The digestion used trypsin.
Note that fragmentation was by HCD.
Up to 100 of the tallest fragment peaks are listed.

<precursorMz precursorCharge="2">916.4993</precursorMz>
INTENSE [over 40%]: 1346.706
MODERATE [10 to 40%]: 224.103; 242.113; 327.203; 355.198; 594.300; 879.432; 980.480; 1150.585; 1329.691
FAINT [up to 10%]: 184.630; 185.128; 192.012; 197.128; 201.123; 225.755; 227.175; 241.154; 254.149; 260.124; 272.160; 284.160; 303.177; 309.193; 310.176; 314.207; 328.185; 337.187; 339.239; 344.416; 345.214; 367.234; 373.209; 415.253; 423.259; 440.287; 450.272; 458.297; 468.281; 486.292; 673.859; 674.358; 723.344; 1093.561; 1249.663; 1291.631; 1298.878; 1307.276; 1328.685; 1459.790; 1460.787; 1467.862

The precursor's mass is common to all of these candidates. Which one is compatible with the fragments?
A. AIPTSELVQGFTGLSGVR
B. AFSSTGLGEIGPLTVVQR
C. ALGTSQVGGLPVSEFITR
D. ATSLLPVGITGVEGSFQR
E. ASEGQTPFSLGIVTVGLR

D, ATSLLPVGITGVEGSFQR. A count of matched b and y ions gives 1 for A, 1 for B, 1 for C, 14 for D and 0 for E.

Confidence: 0.99
Matched peaks: PV internal (197.128); SL internal (201.123); LL internal (227.175); b3-18 (242.113); PVG internal (254.149); b3 (260.124); GIT internal (272.160); y2 (303.177); SLL internal (314.207); a4 (345.214); b4-18 (355.198); LPVG internal (367.234); b4 (373.209); TSLL internal (415.253); a5 (458.297); b5-18 (468.281); b5 (486.292); y5 (594.300); y13^2 (673.859); y13^2 isotope (674.358); y6 (723.344); y8 (879.432); y9 (980.480); y10 (1093.561); y11 (1150.585); y12 (1249.663); y13-18 (1328.685); y13-17 (1329.691); y13 (1346.706); y14 (1459.790); y14 isotope (1460.787)